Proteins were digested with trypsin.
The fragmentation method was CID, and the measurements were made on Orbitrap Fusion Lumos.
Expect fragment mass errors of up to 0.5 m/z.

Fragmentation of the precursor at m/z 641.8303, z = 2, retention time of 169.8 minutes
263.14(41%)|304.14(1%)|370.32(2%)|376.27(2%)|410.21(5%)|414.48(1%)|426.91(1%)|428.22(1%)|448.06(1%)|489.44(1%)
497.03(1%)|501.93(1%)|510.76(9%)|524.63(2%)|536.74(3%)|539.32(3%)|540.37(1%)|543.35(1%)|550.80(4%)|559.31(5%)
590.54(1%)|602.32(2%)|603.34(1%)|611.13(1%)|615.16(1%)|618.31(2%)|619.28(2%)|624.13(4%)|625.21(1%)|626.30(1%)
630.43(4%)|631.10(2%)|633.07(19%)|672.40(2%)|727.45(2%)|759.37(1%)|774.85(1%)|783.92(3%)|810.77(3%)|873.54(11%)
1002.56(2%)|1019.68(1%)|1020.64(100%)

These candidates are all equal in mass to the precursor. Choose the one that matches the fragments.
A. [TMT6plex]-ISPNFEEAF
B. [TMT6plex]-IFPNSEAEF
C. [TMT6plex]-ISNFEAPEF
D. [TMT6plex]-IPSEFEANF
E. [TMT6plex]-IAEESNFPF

(E)
In terms of matched b and y ions, the counts are 0 for A, 0 for B, 0 for C, 0 for D and 10 for E.

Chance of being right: 0.99
Fragment ions:
263.14  y2
410.21  y3
873.54  b6
1020.64  b7
633.07  parent-H2O²⁺